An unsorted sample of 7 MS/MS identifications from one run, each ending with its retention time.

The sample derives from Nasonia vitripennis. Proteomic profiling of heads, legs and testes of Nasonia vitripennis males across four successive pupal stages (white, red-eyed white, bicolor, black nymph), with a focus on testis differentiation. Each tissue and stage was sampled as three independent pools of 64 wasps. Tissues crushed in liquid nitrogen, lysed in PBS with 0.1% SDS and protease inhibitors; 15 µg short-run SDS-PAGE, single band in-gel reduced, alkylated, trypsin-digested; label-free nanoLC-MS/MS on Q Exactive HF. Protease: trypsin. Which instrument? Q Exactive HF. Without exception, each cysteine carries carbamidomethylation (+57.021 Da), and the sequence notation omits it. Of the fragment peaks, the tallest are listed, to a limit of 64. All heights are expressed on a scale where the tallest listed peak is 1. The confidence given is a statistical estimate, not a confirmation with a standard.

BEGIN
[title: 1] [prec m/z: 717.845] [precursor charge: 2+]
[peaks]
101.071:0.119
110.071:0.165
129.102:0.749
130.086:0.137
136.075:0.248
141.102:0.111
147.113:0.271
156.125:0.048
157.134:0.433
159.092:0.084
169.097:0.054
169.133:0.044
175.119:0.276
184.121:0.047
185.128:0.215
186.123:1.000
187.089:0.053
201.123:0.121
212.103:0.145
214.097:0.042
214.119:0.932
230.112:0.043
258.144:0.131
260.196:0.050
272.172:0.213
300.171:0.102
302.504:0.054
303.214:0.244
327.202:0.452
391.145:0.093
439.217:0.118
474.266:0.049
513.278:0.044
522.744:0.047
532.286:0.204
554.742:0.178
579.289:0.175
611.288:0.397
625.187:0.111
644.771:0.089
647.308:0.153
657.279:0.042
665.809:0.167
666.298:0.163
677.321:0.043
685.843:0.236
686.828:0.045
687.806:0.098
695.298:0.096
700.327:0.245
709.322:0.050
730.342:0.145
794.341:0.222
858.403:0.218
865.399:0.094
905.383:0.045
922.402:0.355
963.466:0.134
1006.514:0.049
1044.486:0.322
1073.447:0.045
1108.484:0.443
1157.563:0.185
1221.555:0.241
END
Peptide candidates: {"NVLWQM(+15.99)DNDRK": "99%"}
Fragment matches:
147.113 y(1)
303.214 y(2)
532.286 y(4)
647.308 y(5)
794.341 y(6)
922.402 y(7)
1108.484 y(8)
554.742 y(8)^2
1221.555 y(9)
611.288 y(9)^2
214.119 b(2)
327.202 b(3)
513.278 b(4)
129.102 y(1)-H2O
130.086 y(1)-NH3
730.342 y(6)-CH4SO
858.403 y(7)-CH4SO
905.383 y(7)-NH3
1044.486 y(8)-CH4SO
522.744 y(8)-CH4SO^2
1157.563 y(9)-CH4SO
579.289 y(9)-CH4SO^2
186.123 a(2)
685.843 precursor-CH4SO^2
709.322 precursor-NH3^2
300.171 int LW
101.071 immonium Q
159.092 immonium W
Eluted at 31.9 min

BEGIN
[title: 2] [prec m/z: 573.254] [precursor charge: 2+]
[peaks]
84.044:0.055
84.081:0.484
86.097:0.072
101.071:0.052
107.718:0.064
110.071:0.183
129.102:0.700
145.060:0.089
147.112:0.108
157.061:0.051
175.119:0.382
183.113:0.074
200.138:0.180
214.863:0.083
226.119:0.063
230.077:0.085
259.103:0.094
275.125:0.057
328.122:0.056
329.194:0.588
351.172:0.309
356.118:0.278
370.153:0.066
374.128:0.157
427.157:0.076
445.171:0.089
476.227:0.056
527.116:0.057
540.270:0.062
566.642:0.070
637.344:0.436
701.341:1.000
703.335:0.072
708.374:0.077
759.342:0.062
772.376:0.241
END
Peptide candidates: {"SGGGDAPQM(+15.99)PGR": "99%"}
Fragment matches:
175.119 y(1)
329.194 y(3)
476.227 y(4)
701.341 y(6)
351.172 y(6)^2
772.376 y(7)
145.060 b(2)
259.103 b(4)
374.128 b(5)
445.171 b(6)
637.344 y(6)-CH4SO
708.374 y(7)-CH4SO
356.118 b(5)-H2O
427.157 b(6)-H2O
226.119 int PQ
230.077 int GGD
84.044 immonium Q-NH3
101.071 immonium Q
Eluted at 11.2 min

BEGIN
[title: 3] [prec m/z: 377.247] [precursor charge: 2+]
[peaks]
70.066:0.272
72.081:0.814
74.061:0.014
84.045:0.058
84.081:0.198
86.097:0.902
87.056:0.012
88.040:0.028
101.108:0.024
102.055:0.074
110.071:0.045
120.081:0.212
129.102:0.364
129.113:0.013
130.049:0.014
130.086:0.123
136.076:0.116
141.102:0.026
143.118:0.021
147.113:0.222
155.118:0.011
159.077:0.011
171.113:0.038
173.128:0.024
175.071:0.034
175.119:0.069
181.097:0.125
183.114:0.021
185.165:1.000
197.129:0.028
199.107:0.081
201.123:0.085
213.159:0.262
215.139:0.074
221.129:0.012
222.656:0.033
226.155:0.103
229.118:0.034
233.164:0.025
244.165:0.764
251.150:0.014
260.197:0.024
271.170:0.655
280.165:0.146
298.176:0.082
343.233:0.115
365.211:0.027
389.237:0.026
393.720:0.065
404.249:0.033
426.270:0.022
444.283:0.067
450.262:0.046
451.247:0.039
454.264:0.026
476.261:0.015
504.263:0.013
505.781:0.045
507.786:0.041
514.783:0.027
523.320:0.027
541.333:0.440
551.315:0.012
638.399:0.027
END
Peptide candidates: {"VLPTVPK": "95%"}
Fragment matches:
147.113 y(1)
244.165 y(2)
343.233 y(3)
444.283 y(4)
541.333 y(5)
271.170 y(5)^2
213.159 b(2)
129.102 y(1)-H2O
130.086 y(1)-NH3
226.155 y(2)-H2O
426.270 y(4)-H2O
523.320 y(5)-H2O
185.165 a(2)
171.113 int PT-CO
173.128 int TV-CO
181.097 int PT-H2O
183.114 int TV-H2O
197.129 int VP
199.107 int PT
201.123 int TV
280.165 int PTV-H2O
298.176 int PTV
70.066 immonium P
72.081 immonium V
74.061 immonium T
84.081 immonium K-NH3
86.097 immonium L/I
101.108 immonium K
Eluted at 33.5 min

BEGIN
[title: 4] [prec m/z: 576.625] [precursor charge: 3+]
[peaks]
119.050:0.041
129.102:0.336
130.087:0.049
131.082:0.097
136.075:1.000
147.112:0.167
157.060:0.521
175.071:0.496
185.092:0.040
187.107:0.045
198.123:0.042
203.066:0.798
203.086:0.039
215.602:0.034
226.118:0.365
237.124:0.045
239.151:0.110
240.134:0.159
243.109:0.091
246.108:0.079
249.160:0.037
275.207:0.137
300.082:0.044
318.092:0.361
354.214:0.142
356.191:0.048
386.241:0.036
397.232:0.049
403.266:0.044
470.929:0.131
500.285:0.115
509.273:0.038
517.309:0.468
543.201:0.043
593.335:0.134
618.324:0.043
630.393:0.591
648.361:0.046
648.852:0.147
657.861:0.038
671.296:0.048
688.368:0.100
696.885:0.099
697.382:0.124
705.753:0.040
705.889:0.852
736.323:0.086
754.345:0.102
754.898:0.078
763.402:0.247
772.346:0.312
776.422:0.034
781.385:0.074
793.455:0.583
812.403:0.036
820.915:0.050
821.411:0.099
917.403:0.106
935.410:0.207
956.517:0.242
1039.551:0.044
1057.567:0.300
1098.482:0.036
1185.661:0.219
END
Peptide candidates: {"SDDPQKTYYLNQKK": "99%"}
Fragment matches:
147.112 y(1)
275.207 y(2)
403.266 y(3)
517.309 y(4)
630.393 y(5)
793.455 y(6)
397.232 y(6)^2
956.517 y(7)
1057.567 y(8)
1185.661 y(9)
593.335 y(9)^2
705.889 y(11)^2
470.929 y(11)^3
763.402 y(12)^2
509.273 y(12)^3
820.915 y(13)^2
203.066 b(2)
318.092 b(3)
543.201 b(5)
671.296 b(6)
772.346 b(7)
935.410 b(8)
129.102 y(1)-H2O
130.087 y(1)-NH3
386.241 y(3)-NH3
500.285 y(4)-NH3
776.422 y(6)-NH3
1039.551 y(8)-H2O
648.361 y(10)-H2O^2
648.852 y(10)-NH3^2
696.885 y(11)-H2O^2
697.382 y(11)-NH3^2
812.403 y(13)-NH3^2
300.082 b(3)-H2O
917.403 b(8)-H2O
175.071 a(2)
198.123 int PQ-CO
226.118 int PQ
243.109 int NQ
354.214 int PQK
356.191 int LNQ
618.324 int PQKTY
781.385 int PQKTYY
136.075 immonium Y
821.411 y(13)^2 iso1
Eluted at 19.6 min

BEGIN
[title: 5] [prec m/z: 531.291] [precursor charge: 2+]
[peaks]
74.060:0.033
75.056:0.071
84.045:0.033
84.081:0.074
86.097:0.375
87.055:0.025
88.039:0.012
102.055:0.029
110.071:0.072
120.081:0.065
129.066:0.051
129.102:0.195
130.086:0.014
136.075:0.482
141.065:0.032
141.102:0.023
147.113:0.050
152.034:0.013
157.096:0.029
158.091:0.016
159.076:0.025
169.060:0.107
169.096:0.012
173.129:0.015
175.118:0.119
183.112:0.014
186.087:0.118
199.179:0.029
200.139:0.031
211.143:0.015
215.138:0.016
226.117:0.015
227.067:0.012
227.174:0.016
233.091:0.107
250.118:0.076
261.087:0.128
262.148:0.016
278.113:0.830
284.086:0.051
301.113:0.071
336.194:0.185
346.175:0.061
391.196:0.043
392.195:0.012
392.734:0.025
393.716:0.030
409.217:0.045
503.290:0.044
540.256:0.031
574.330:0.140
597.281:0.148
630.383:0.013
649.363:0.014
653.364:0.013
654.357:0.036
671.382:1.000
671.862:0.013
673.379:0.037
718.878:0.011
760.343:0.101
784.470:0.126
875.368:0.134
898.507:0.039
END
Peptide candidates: {"YNLPASQLR": "99%"}
Fragment matches:
175.118 y(1)
503.290 y(4)
574.330 y(5)
671.382 y(6)
336.194 y(6)^2
784.470 y(7)
392.734 y(7)^2
898.507 y(8)
278.113 b(2)
391.196 b(3)
158.091 y(1)-NH3
653.364 y(6)-H2O
654.357 y(6)-NH3
261.087 b(2)-NH3
250.118 a(2)
141.065 int AS-H2O
141.102 int PA-CO
159.076 int AS
169.096 int PA
211.143 int LP
84.045 immonium Q-NH3
86.097 immonium L/I
87.055 immonium N
136.075 immonium Y
Eluted at 43.5 min

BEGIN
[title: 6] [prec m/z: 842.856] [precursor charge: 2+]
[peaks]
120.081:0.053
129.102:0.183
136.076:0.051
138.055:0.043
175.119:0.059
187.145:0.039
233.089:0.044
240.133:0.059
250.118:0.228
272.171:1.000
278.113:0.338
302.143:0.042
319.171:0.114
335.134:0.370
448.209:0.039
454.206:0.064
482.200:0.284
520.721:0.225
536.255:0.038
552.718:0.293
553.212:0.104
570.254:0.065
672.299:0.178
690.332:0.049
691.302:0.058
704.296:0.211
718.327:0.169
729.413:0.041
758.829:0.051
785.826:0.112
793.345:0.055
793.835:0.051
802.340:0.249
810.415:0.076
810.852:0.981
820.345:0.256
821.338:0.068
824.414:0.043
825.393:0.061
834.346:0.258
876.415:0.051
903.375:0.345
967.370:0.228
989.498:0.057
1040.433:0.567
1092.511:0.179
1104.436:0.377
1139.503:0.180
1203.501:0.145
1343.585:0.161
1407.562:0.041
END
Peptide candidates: {"NYGFVHM(+15.99)ENEESGR": "99%"}
Fragment matches:
175.119 y(1)
319.171 y(3)
448.209 y(4)
691.302 y(6)
820.345 y(7)
967.370 y(8)
1104.436 y(9)
552.718 y(9)^2
1203.501 y(10)
704.296 y(12)^2
785.826 y(13)^2
278.113 b(2)
335.134 b(3)
482.200 b(4)
718.327 b(6)
302.143 y(3)-NH3
802.340 y(7)-H2O
903.375 y(8)-CH4SO
1040.433 y(9)-CH4SO
520.721 y(9)-CH4SO^2
1139.503 y(10)-CH4SO
1343.585 y(12)-CH4SO
672.299 y(12)-CH4SO^2
250.118 a(2)
454.206 a(4)
690.332 a(6)
810.852 precursor-CH4SO^2
834.346 precursor-NH3^2
120.081 immonium F
136.076 immonium Y
Eluted at 27.5 min

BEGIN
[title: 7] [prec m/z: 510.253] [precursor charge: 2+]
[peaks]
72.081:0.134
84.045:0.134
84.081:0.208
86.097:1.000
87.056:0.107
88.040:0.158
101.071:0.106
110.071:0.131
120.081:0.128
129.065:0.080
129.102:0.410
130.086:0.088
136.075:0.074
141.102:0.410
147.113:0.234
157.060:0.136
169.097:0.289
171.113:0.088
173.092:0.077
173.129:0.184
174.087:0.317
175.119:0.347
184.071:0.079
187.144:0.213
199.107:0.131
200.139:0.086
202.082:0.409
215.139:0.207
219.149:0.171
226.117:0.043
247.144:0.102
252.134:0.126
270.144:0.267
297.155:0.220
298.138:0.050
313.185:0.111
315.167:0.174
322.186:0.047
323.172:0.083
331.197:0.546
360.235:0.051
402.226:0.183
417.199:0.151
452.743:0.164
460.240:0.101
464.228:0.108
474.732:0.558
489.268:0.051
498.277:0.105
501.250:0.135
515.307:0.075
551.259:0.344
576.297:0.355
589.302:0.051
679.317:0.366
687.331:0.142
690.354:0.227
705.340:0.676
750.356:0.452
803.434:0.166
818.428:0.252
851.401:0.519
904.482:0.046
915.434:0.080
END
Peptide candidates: {"NSIESSAPSK": "99%"}
Fragment matches:
147.113 y(1)
331.197 y(3)
489.268 y(5)
576.297 y(6)
705.340 y(7)
818.428 y(8)
202.082 b(2)
315.167 b(3)
129.102 y(1)-H2O
130.086 y(1)-NH3
313.185 y(3)-H2O
687.331 y(7)-H2O
184.071 b(2)-H2O
297.155 b(3)-H2O
298.138 b(3)-NH3
87.056 a(1)
174.087 a(2)
501.250 precursor-H2O^2
417.199 int SIES
84.045 immonium E-H2O
84.081 immonium K-NH3
86.097 immonium L/I
Likely interfering peptide: APTAQSSMAR [z=2] - b(2) 169.097, y(1) 175.119, b(3) 270.144, y(4) 464.228, y(5) 551.259, y(6) 679.317, y(7) 750.356, y(8) 851.401
Eluted at 14.0 min